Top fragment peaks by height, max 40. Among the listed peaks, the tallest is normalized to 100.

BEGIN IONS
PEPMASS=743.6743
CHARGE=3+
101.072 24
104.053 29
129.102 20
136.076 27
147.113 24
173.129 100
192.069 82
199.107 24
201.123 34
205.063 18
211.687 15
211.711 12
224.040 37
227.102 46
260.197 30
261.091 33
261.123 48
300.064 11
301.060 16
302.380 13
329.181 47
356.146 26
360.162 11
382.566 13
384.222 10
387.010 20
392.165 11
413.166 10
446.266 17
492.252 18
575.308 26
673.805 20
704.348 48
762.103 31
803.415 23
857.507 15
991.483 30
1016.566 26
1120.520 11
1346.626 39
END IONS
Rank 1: SIQYPYMPEEGMVEEGELK
Probability correct: 99%
Alternative assignments: n/a
Elemental formula: C98H149N21O34S2; Calculated mass: 2228.0017 Da; Error: -0.3 ppm; Intensity explained: 68%; Bond coverage: 12 of 18; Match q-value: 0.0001; Protein's organism: Bacillus subtilis; Order not fixed by the main ion series: S1-I2, P5-M7, P8-E9, G11-M12, G16-E17
Assignments: imm. Q (101.072); imm. M (104.053); y1-H2O+ (129.102); imm. Y (136.076); y1+ (147.113); a2+ (173.129); int(PE-CO) (199.107); b2+ (201.123); int(PE) (227.102); y2+ (260.197); int(YP) (261.123); b3+ (329.181); int(PEE) (356.146); int(MVE) (360.162); int(PYM) (392.165); int(PEEG) (413.166); y4+ (446.266); b4+ (492.252); y5+ (575.308); y12++ (673.805); y6+ (704.348); y7+ (803.415); y9+ (991.483); y10+ (1120.520); y12+ (1346.626)

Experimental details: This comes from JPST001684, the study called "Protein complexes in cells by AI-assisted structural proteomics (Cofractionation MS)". The specimen is from Bacillus subtilis subsp. subtilis str. 168. Recorded for this sample: strain: 168. The proteins underwent trypsin digestion. The instrument in this experiment was Q Exactive.